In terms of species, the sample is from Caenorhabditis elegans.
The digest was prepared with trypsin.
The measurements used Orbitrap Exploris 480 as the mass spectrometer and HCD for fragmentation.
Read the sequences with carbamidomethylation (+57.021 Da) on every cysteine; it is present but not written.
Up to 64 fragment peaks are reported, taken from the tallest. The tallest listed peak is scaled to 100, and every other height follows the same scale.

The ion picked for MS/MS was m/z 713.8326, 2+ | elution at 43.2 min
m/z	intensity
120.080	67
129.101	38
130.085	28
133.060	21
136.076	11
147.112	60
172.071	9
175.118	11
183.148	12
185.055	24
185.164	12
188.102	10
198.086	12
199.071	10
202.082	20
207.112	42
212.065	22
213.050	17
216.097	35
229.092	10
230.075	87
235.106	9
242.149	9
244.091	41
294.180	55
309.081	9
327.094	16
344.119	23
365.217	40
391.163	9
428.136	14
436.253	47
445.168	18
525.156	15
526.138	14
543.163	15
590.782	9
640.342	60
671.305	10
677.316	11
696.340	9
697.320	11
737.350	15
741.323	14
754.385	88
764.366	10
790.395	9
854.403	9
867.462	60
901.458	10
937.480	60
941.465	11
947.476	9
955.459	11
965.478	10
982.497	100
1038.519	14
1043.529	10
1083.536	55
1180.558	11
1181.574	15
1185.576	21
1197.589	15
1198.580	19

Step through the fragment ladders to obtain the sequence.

Precursor m/z 713.8326, charge 2+, neutral mass 1425.651 Da.

y ladder, starting at 19.018 for water plus a proton, read from the C-terminus:
y1 147.112: +128.094 = K
y2 294.180: +147.068 = F
y3 365.217: +71.037 = A
y4 436.253: +71.036 = A
y6 640.342: +204.089 = perhaps F + G (order unknown)
y7 754.385: +114.043 = N
y8 867.462: +113.077 = L/I
y9 982.497: +115.035 = D
y10 1083.536: +101.039 = T
y11 1197.589: +114.053 = N
Last y ion to whole peptide (MH+): 229.07 = perhaps D + N (order unknown)

The b ladder begins at 1.007 (a proton) and is read from the N-terminus:
b2 230.075: +229.068 = perhaps D + N (order unknown)
b3 344.119: +114.044 = N
b4 445.168: +101.049 = T

Partial sequence: {229.068}NTDLN{204.089}AAFK. Leu and Ile weigh the same, so both are written L.

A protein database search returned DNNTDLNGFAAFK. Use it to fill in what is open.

The gap of 229.068 is DN, calculated 229.070.
The gap of 204.089 is GF, calculated 204.090.
The whole peptide comes to 1425.652 Da, against 1425.651 measured.

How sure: 0.99
Marked peaks: 982.50 is y9, 754.39 is y7, 230.08 is b2, 120.08 is F immonium, 147.11 is y1, 640.34 is y6, 867.46 is y8, 294.18 is y2, 1083.54 is y10, 436.25 is y4, 365.22 is y3, 129.10 is y1-H2O, 216.10 is internal NT, 130.09 is y1-NH3, 344.12 is b3, 212.07 is b2-H2O, 202.08 is a2, 445.17 is b4, 213.05 is b2-NH3, 327.09 is b3-NH3, 1197.59 is y11, 543.16 is b5-NH3, 428.14 is b4-NH3, 198.09 is internal NT-H2O, 1180.56 is y11-NH3, 188.10 is internal NT-CO, 229.09 is internal NN, 172.07 is internal NG, 590.78 is y11-NH3(2+)